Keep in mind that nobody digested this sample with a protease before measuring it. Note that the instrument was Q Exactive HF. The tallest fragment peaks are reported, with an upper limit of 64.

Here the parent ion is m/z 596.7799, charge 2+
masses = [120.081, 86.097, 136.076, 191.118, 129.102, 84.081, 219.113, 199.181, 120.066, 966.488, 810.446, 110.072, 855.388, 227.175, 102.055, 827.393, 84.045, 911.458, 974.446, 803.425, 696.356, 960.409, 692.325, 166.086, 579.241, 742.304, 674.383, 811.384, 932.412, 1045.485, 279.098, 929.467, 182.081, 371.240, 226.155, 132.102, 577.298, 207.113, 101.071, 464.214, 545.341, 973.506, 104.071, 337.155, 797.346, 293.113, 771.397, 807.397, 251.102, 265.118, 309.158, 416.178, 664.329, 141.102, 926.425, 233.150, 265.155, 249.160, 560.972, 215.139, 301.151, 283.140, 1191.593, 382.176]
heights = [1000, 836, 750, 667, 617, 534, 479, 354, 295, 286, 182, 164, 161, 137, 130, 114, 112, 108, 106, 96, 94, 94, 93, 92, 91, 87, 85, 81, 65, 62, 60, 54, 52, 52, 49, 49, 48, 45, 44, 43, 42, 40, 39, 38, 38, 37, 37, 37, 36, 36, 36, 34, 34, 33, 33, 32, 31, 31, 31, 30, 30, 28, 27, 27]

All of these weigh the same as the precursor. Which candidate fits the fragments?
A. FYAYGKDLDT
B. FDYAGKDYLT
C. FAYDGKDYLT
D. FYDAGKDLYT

C (FAYDGKDYLT). In terms of matched b and y ions, the counts are 4 for A, 6 for B, 10 for C and 4 for D.

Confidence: 0.99
Annotation:
mz,ion
120.081,F immonium
86.097,L/I immonium
136.076,Y immonium
191.118,a2
84.081,K-NH3 immonium
219.113,b2
120.066,y1
102.055,y1-H2O
974.446,y8
696.356,y6
960.409,b8
811.384,y7
932.412,a8
1045.485,y9
279.098,internal-YD
464.214,internal-YDGK
797.346,b7
251.102,internal-YD-CO
416.178,internal-DGKD
233.150,y2
215.139,y2-H2O
301.151,internal-DGK
382.176,b3